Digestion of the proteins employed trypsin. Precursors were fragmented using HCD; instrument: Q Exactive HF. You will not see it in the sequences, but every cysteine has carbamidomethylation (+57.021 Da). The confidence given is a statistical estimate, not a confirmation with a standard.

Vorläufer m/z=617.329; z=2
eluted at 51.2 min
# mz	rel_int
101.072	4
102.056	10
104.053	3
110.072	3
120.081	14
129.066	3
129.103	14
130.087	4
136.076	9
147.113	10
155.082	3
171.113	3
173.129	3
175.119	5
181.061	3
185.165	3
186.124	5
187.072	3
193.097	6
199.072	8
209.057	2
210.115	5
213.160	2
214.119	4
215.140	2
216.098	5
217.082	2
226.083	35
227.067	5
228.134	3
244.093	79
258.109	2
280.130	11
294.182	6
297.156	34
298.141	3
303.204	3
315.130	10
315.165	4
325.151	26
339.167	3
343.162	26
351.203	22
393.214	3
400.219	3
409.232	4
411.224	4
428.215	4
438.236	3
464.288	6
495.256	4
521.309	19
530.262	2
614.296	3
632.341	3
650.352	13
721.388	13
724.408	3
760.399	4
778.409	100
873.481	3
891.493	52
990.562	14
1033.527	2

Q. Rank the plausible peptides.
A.
- ENVLGAEGLGFK - 0.99

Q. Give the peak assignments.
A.
- internal GA-CO, 101.072
- a1, 102.056
- imm(F), 120.081
- internal GA, 129.066
- y1-H2O, 129.103
- y1-NH3, 130.087
- y1, 147.113
- internal LG, 171.113
- internal VL-CO, 185.165
- internal NV-CO, 186.124
- internal EG, 187.072
- internal VL, 213.160
- internal NV, 214.119
- a2, 216.098
- b2-H2O, 226.083
- b2-NH3, 227.067
- internal GLG, 228.134
- b2, 244.093
- internal GAE, 258.109
- y2, 294.182
- internal GAEG, 315.130
- a3, 315.165
- b3-H2O, 325.151
- b3, 343.162
- y3, 351.203
- b4-H2O, 438.236
- y4, 464.288
- b5-H2O, 495.256
- y5, 521.309
- y6-H2O, 632.341
- y6, 650.352
- y7, 721.388
- y8-H2O, 760.399
- y8, 778.409
- y9-H2O, 873.481
- y9, 891.493
- y10, 990.562

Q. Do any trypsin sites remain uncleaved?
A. None.